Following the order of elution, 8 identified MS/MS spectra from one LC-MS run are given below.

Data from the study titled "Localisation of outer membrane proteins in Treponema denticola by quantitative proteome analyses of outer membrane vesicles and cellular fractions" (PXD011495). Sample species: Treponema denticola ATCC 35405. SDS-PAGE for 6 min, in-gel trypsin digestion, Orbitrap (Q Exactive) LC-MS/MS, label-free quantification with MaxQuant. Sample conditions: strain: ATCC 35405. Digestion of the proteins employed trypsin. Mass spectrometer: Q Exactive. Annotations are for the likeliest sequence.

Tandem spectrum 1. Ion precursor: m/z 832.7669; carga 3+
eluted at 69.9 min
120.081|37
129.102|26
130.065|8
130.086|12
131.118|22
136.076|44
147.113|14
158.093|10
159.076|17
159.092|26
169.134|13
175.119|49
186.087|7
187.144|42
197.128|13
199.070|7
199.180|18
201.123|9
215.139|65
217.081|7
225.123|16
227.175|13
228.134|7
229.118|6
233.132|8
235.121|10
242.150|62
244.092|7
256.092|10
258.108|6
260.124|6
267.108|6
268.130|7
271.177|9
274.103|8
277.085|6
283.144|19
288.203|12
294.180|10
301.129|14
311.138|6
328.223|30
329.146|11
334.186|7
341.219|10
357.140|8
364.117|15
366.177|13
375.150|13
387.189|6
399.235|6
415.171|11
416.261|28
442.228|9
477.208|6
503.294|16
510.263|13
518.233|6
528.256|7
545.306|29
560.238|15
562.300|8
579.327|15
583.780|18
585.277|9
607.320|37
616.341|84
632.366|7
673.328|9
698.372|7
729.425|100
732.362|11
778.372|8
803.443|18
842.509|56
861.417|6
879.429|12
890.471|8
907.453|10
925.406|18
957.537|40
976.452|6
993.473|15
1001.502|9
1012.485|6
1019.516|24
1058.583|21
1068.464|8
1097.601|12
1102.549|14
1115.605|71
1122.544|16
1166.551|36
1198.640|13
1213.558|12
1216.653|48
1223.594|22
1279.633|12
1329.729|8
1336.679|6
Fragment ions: y(1) = 175.119, y(2) = 288.203, y(3) = 416.261, y(4) = 545.306, y(5) = 616.341, y(6) = 729.425, y(7) = 842.509, y(8) = 957.537, y(9) = 1058.583, y(10) = 1115.605, y(11) = 1216.653, y(12) = 1329.729, b(2) = 242.150, b(3) = 341.219, b(5) = 607.320, b(7) = 803.443, b(8) = 890.471, b(9) = 1019.516, b(9)++ = 510.263, b(10) = 1166.551, b(10)++ = 583.780, b(11) = 1279.633, y(1)-NH3 = 158.093, y(2)-NH3 = 271.177, y(3)-NH3 = 399.235, y(10)-H2O = 1097.601, y(11)-H2O = 1198.640, b(2)-NH3 = 225.123, b(9)-H2O = 1001.502, b(10)-CH4SO = 1102.549, a(5) = 579.327, int TG = 159.076, int PV-CO = 169.134, int IT-CO = 187.144, int PV = 197.128, int SE-H2O = 199.070, int II-CO = 199.180, int VE-CO = 201.123, int IT = 215.139, int SE = 217.081, int II = 227.175, int QV = 228.134, int VE = 229.118, int HP = 235.121, int GTD-H2O = 256.092, int EQ = 258.108, int TGT = 260.124, int EH = 267.108, int GTD = 274.103, int EM[Oxidation] = 277.085, int AEQ-H2O = 311.138, int AEQ = 329.146, int HPV = 334.186, int SEM[Oxidation] = 364.117, int VEH = 366.177, int TGTD = 375.150, int GTDI = 387.189, int IAEQ = 442.228, int PVSEM[Oxidation] = 560.238
ID: IQVEHPVSEM[Oxidation]ITGTDIIAEQIR selected as M+1 - firm, 99%
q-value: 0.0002
Protein's organism: Treponema denticola

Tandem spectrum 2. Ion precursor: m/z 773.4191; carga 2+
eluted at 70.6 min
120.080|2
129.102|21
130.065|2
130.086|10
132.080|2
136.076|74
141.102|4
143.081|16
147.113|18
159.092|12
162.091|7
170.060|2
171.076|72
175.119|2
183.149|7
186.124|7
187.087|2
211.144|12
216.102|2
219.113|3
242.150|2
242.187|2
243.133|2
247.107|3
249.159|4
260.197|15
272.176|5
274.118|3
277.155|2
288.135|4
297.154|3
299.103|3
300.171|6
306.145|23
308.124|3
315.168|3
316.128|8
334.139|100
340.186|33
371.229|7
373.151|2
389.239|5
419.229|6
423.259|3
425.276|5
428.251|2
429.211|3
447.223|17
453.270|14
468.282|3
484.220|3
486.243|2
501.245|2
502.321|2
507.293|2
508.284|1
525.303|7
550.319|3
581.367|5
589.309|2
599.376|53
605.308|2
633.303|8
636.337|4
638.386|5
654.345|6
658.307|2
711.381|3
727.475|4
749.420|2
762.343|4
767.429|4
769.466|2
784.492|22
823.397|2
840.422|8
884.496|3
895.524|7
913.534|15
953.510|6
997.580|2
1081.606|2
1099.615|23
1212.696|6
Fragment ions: y(1) = 147.113, y(2) = 260.197, y(3) = 389.239, y(4) = 502.321, y(5) = 599.376, y(6) = 727.475, y(7) = 784.492, y(8) = 913.534, y(9) = 1099.615, y(10) = 1212.696, b(2) = 171.076, b(3) = 334.139, b(4) = 447.223, b(5) = 633.303, b(6) = 762.343, y(1)-H2O = 129.102, y(1)-NH3 = 130.086, y(2)-H2O = 242.187, y(3)-H2O = 371.229, y(5)-H2O = 581.367, y(8)-H2O = 895.524, y(9)-H2O = 1081.606, b(3)-H2O = 316.128, b(4)-H2O = 429.211, a(2) = 143.081, a(3) = 306.145, a(4) = 419.229, a(5) = 605.308, int PL-CO = 183.149, int GK = 186.124, int PL = 211.144, int LE = 243.133, int YL-CO = 249.159, int LW-CO = 272.176, int YL = 277.155, int EGK-H2O = 297.154, int LW = 300.171, int EGK = 315.168, int PLE = 340.186, int WEG = 373.151, int PLEI = 453.270, int KPLE = 468.282, int WEGK = 501.245, immonium Y = 136.076, immonium W = 159.092
ID: [Delta:H(2)C(2)]-SGYLWEGKPLEIK - good, 85%
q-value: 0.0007
Protein's organism: Treponema denticola

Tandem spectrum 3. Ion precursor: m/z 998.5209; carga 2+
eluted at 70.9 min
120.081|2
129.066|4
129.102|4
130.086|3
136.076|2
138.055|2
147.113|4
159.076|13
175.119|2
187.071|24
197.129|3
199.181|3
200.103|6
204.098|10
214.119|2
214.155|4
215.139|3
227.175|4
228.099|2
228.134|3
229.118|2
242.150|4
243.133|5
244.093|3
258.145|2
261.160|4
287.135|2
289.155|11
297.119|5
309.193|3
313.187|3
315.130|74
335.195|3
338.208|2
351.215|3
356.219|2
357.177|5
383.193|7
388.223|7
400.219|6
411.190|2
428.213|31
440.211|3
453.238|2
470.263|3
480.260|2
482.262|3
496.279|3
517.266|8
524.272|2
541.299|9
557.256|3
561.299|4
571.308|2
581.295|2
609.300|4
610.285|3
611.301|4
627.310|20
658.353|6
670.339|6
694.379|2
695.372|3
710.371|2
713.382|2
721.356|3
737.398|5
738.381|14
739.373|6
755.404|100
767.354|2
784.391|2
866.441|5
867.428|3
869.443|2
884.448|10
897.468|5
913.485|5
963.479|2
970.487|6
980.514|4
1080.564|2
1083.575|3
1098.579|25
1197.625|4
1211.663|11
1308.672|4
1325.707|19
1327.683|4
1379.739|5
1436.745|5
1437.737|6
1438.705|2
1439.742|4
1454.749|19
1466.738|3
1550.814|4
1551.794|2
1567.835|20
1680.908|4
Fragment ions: y(1) = 147.113, y(4) = 561.299, y(5) = 658.353, y(6) = 755.404, y(7) = 884.448, y(9) = 1098.579, y(10) = 1211.663, y(11) = 1325.707, y(12) = 1454.749, y(13) = 1567.835, y(14) = 1680.908, b(2) = 187.071, b(3) = 315.130, b(4) = 428.213, b(5) = 541.299, b(6) = 670.339, b(7) = 784.391, b(8) = 897.468, y(1)-H2O = 129.102, y(1)-NH3 = 130.086, y(2)-H2O = 258.145, y(6)-H2O = 737.398, y(6)-NH3 = 738.381, y(7)-H2O = 866.441, y(7)-NH3 = 867.428, y(9)-H2O = 1080.564, y(11)-NH3 = 1308.672, y(12)-H2O = 1436.745, y(13)-NH3 = 1550.814, b(3)-H2O = 297.119, b(4)-NH3 = 411.190, b(5)-NH3 = 524.272, b(7)-NH3 = 767.354, b(9)-H2O = 980.514, a(2) = 159.076, a(3) = 287.135, a(4) = 400.219, int LT-H2O = 197.129, int IL-CO = 199.181, int AQ = 200.103, int QI-CO = 214.155, int LT = 215.139, int IL = 227.175, int NL = 228.134, int QI = 242.150, int LE = 243.133, int EN = 244.093, int AQI = 313.187, int ILE-H2O = 338.208, int PPR = 351.215, int ILE = 356.219, int LEN = 357.177, int ILEN = 470.263, int EPPR = 480.260, int PPREE = 609.300, y(12)-H2O isotope = 1437.737
ID: DAQILENLTLEPPREEK selected as M+1 - firm, 99%
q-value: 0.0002
Protein's organism: Treponema denticola

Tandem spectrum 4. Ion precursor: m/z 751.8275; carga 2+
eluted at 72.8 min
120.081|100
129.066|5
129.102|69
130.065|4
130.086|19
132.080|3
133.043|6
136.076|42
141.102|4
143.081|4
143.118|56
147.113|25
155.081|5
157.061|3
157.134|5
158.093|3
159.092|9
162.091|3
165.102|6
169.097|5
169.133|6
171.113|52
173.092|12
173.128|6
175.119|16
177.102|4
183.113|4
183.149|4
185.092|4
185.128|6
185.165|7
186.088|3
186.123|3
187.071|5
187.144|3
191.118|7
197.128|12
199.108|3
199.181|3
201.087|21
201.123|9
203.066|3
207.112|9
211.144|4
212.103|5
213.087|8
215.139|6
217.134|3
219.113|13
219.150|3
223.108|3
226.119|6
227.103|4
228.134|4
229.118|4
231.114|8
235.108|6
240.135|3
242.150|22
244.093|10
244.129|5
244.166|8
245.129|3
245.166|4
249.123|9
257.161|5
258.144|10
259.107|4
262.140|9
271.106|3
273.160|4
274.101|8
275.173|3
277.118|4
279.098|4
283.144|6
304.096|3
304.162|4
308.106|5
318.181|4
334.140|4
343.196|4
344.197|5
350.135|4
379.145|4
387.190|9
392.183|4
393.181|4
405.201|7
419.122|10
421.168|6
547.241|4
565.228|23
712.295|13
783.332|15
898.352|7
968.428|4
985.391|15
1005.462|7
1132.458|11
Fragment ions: y(1) = 147.113, y(2) = 262.140, y(3) = 405.201, y(4) = 565.228, y(5) = 712.295, y(6) = 783.332, y(7) = 898.352, y(8) = 985.391, y(9) = 1132.458, b(2) = 171.113, b(3) = 242.150, y(1)-H2O = 129.102, y(1)-NH3 = 130.086, y(2)-H2O = 244.129, y(3)-H2O = 387.190, a(2) = 143.118, int LA-CO = 157.134, int AE-CO = 173.092, int LA = 185.128, int DA = 187.071, int AF-CO = 191.118, int AE = 201.087, int SD = 203.066, int FS-CO = 207.112, int AF = 219.113, int FS = 235.108, int EF-CO = 249.123, int EF-H2O = 259.107, int SDA = 274.101, int EF = 277.118, int C[Carbamidomethyl]E[Methyl] = 304.096, int FC[Carbamidomethyl] = 308.106, int DAF = 334.140, int FSD = 350.135, int AFC[Carbamidomethyl] = 379.145, int C[Carbamidomethyl]E[Methyl]D = 419.122, immonium F = 120.081, immonium C(cam) = 133.043
ID: GLAEFSDAFC[Carbamidomethyl]E[Methyl]DK - good, 90%
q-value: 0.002
Protein's organism: Treponema denticola

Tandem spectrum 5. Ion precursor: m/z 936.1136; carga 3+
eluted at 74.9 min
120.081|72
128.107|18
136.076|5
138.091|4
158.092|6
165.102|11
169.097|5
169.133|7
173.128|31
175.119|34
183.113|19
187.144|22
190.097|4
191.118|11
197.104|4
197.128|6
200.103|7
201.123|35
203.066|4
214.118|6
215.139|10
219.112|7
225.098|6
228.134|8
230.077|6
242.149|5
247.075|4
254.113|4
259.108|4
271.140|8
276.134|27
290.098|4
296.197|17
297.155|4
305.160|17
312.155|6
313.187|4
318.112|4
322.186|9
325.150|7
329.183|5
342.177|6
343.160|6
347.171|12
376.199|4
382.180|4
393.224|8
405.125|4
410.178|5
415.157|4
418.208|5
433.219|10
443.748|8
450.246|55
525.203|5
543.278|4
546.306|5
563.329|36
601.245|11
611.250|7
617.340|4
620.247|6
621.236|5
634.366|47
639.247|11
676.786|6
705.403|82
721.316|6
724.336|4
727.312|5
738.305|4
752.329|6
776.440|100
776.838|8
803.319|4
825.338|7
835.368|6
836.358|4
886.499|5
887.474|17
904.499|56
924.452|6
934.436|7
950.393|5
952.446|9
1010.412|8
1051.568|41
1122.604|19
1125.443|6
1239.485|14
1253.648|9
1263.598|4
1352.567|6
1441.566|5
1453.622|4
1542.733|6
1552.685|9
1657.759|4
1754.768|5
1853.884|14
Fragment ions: y(1) = 175.119, y(2) = 322.186, y(3) = 393.224, y(4) = 450.246, y(5) = 563.329, y(6) = 634.366, y(7) = 705.403, y(8) = 776.440, y(9) = 904.499, y(10) = 1051.568, y(11) = 1122.604, y(12) = 1253.648, y(15) = 1542.733, y(16) = 1657.759, y(18) = 1853.884, b(2) = 201.123, b(5) = 543.278, b(9) = 952.446, b(12) = 1263.598, b(15) = 1552.685, b(17) = 1754.768, y(1)-NH3 = 158.092, y(2)-NH3 = 305.160, y(3)-NH3 = 376.199, y(4)-NH3 = 433.219, y(5)-NH3 = 546.306, y(6)-NH3 = 617.340, y(9)-NH3 = 887.474, b(2)-H2O = 183.113, b(3)-H2O = 296.197, b(9)-H2O = 934.436, a(2) = 173.128, a(9) = 924.452, int PV-CO = 169.133, int TI-CO = 187.144, int AF-CO = 191.118, int SH-CO = 197.104, int PV = 197.128, int QA = 200.103, int DS = 203.066, int AAA = 214.118, int TI = 215.139, int AF = 219.112, int SH = 225.098, int IN = 228.134, int ND = 230.077, int AIG = 242.149, int DM = 247.075, int QAA = 271.140, int FQ = 276.134, int DSS = 290.098, int PVD = 312.155, int AAIG = 313.187, int DMA = 318.112, int TIN = 329.183, int QAAA = 342.177, int IND = 343.160, int AFQ = 347.171, int DSSD = 405.125, int GQSH = 410.178, int NDGQ = 415.157, int AFQA = 418.208, int PVDSSD = 601.245, immonium F = 120.081
ID: VTINDGQSHPVDSSDMAFQAAAIGAFR selected as M+1 - firm, 99%
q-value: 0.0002
Protein's organism: Treponema denticola

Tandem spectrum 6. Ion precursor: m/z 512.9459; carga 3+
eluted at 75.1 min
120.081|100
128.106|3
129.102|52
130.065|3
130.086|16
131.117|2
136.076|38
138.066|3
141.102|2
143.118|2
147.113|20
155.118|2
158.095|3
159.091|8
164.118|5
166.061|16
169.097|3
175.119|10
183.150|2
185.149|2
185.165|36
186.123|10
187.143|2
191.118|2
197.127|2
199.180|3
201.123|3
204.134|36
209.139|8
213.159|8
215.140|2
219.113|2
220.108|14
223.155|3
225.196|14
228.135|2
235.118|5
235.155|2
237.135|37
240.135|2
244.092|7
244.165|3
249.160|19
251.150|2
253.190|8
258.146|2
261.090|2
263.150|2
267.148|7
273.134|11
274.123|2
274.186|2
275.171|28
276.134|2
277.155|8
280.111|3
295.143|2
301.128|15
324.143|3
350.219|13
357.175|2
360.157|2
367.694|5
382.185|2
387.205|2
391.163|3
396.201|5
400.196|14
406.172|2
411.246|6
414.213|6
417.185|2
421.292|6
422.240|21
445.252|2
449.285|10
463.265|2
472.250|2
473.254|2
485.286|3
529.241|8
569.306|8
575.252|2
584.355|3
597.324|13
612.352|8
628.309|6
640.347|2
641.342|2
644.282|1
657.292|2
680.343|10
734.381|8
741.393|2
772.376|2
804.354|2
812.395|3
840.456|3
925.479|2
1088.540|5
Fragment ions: y(1) = 147.113, y(2) = 204.134, y(3) = 275.171, y(4) = 422.240, y(5) = 569.306, y(7) = 812.395, y(8) = 925.479, y(9) = 1088.540, b(2) = 213.159, b(4) = 449.285, b(5) = 612.352, b(7) = 840.456, y(1)-H2O = 129.102, y(1)-NH3 = 130.086, y(2)-H2O = 186.123, y(3)-NH3 = 258.146, y(6)-NH3 = 680.343, a(2) = 185.165, a(4) = 421.292, a(5) = 584.355, int FA-CO = 191.118, int VH-CO = 209.139, int FA = 219.113, int VH = 237.135, int N[Deamidated]Q = 244.092, int YI-CO = 249.160, int FF-CO = 267.148, int HY-CO = 273.134, int QF = 276.134, int YI = 277.155, int FF = 295.143, int HY = 301.128, int IVH = 350.219, int IN[Deamidated]Q = 357.175, int N[Deamidated]QF = 391.163, int VHY = 400.196, int HYI = 414.213, int HYIN[Deamidated] = 529.241, immonium F = 120.081, immonium Y = 136.076
ID: VIVHYIN[Deamidated]QFFAGK - good, 95%
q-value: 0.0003
Protein's organism: Treponema denticola

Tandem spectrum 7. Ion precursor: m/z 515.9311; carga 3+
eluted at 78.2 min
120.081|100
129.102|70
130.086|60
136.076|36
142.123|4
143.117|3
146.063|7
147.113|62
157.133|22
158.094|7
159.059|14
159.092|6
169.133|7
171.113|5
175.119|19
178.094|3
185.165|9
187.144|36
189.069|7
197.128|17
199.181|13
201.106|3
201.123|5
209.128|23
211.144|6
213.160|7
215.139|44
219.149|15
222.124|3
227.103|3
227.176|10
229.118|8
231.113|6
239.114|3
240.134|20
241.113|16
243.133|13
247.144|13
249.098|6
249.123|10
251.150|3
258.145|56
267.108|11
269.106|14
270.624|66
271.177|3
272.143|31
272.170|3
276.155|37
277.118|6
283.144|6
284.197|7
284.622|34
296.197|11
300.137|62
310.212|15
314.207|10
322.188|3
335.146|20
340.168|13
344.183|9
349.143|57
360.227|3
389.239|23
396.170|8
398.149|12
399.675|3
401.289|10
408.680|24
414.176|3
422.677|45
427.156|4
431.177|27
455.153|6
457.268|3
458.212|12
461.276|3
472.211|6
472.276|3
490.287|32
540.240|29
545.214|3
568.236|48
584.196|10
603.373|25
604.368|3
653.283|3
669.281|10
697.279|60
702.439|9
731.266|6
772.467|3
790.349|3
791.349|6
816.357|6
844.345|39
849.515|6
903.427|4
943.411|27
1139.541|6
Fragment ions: y(1) = 147.113, y(2) = 276.155, y(3) = 389.239, y(4) = 490.287, y(5) = 603.373, y(6) = 702.439, y(7) = 849.515, b(2) = 300.137, b(3) = 431.177, b(4) = 568.236, b(4)++ = 284.622, b(5) = 697.279, b(5)++ = 349.143, b(6) = 844.345, b(6)++ = 422.677, b(7) = 943.411, b(7)++ = 472.211, y(1)-H2O = 129.102, y(1)-NH3 = 130.086, y(2)-H2O = 258.145, y(4)-H2O = 472.276, b(9)-H2O = 1139.541, a(2) = 272.143, a(4) = 540.240, a(5) = 669.281, a(6) = 816.357, int VL-CO = 185.165, int LT-CO = 187.144, int LT-H2O = 197.128, int VL = 213.160, int LT = 215.139, int FV-CO = 219.149, int HE-CO = 239.114, int MH-CO = 241.113, int LE = 243.133, int FV = 247.144, int HE-H2O = 249.098, int EF-CO = 249.123, int HE = 267.108, int MH = 269.106, int EF = 277.118, int VLT-H2O = 296.197, int VLT = 314.207, int TLE = 344.183, int FVL = 360.227, int MHE = 398.149, int HEF = 414.176, int LTLE = 457.268, int FVLT = 461.276, int MHEF = 545.214, immonium F = 120.081
ID: [Delta:H(2)C(2)]-IC[Carbamidomethyl]MHEFVLTLEK - good, 90%
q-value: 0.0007
Protein's organism: Treponema denticola

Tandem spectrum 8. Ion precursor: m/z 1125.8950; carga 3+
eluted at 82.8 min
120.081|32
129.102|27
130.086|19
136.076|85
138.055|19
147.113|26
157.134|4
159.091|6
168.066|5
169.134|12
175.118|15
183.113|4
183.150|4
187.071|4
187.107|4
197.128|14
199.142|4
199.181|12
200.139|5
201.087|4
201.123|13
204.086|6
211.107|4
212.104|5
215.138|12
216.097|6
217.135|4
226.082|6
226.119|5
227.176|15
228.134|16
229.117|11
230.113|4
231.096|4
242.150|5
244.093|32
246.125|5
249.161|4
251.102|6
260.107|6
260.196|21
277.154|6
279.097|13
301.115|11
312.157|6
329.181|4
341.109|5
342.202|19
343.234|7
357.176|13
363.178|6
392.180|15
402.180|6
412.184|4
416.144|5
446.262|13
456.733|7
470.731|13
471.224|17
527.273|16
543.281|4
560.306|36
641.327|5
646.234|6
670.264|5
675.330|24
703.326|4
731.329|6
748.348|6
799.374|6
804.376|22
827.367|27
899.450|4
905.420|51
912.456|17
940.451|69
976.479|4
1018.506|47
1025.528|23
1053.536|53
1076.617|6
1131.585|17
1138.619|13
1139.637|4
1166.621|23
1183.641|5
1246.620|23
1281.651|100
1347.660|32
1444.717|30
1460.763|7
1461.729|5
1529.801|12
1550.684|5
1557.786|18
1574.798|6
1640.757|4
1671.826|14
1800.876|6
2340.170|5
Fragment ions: y(1) = 147.113, y(2) = 260.196, y(4) = 446.262, y(5) = 560.306, y(6) = 675.330, y(7) = 804.376, y(8) = 905.420, y(9) = 1018.506, y(10) = 1131.585, y(11) = 1246.620, y(12) = 1347.660, y(13) = 1460.763, y(14) = 1574.798, b(7) = 827.367, b(8) = 940.451, b(8)++ = 470.731, b(9) = 1053.536, b(9)++ = 527.273, b(10) = 1166.621, b(11) = 1281.651, b(11)++ = 641.327, b(12) = 1444.717, b(13) = 1557.786, b(14) = 1671.826, b(15) = 1800.876, y(1)-H2O = 129.102, y(1)-NH3 = 130.086, y(5)-NH3 = 543.281, b(20)-NH3 = 2340.170, a(7) = 799.374, a(8) = 912.456, a(10) = 1138.619, a(13) = 1529.801, int GE = 187.071, int LT-H2O = 197.128, int II-CO = 199.181, int IN-CO = 200.139, int LD-CO = 201.123, int LT = 215.138, int NE-CO = 216.097, int NE-H2O = 226.082, int II = 227.176, int IN = 228.134, int LD = 229.117, int TE = 231.096, int NE = 244.093, int YI-CO = 249.161, int YS = 251.102, int YI = 277.154, int DY = 279.097, int NGE = 301.115, int NLT = 329.181, int ILD = 342.202, int INE = 357.176, int LDY = 392.180, int EDNG = 416.144, immonium F = 120.081, immonium Y = 136.076
ID: ASDRYSFIILDYINENLTDILTEDNGEIK selected as M+1 - firm, 99%
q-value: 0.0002
Protein's organism: Treponema denticola